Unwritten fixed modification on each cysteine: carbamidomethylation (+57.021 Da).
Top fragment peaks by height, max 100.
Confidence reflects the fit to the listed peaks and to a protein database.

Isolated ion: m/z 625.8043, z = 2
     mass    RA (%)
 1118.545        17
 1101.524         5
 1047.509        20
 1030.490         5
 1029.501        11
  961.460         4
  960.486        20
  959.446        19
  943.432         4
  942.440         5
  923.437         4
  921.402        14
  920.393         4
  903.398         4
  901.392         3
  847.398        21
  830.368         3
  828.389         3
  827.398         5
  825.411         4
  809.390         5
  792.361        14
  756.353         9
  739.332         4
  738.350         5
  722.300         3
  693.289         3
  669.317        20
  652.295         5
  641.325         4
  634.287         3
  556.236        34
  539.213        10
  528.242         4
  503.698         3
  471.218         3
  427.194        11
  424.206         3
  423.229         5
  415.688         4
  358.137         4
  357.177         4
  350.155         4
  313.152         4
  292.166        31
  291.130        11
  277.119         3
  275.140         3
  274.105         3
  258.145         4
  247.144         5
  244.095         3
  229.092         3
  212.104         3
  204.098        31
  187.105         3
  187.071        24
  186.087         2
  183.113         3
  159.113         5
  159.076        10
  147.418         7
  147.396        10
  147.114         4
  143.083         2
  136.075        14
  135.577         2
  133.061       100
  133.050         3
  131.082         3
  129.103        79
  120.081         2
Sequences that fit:
1. YKPTNNELSAN, 98%
PTMs: none; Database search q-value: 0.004; From protein: Protein disulfide-isomerase (LOC113501048, A0A7E5WAY7); Protein positions: 325-335; Termini: one end was not made by the enzyme; Order not fixed by the main ion series: Y1-K2, P3-E7
Annotated peaks: {"133.061": "y1", "556.236": "internal PTNNE", "204.098": "y2", "292.166": "b2", "187.071": "y2-NH3", "847.398": "b7", "1047.509": "b9", "669.317": "internal PTNNEL", "960.486": "b8", "959.446": "y9", "1118.545": "b10", "136.075": "Imm-Y", "427.194": "internal PTNN", "1029.501": "b9-H2O", "291.130": "y3", "159.076": "internal SA", "1101.524": "b10-NH3", "1030.490": "b9-NH3", "313.152": "internal PTN", "415.688": "b7-NH3^2", "358.137": "internal NNE", "357.177": "internal NEL", "244.095": "internal NE", "830.368": "b7-NH3", "131.082": "internal SA-CO", "275.140": "b2-NH3", "274.105": "y3-NH3", "471.218": "internal NNEL", "424.206": "b7^2", "229.092": "internal NN", "186.087": "y2-H2O"}

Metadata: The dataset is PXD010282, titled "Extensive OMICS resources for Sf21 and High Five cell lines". Species listed for the study: Spodoptera frugiperda and Trichoplusia ni. Experimental condition: strain: High Five; material: cells; extract: tryptic peptides, high pH reversed-phase prefractionated; method: MaxQuant Andromeda peak list, HCD FTMS. Digestion protease: trypsin. Multiply charged fragments may be listed at their singly charged m/z, since the data were charge-deconvoluted.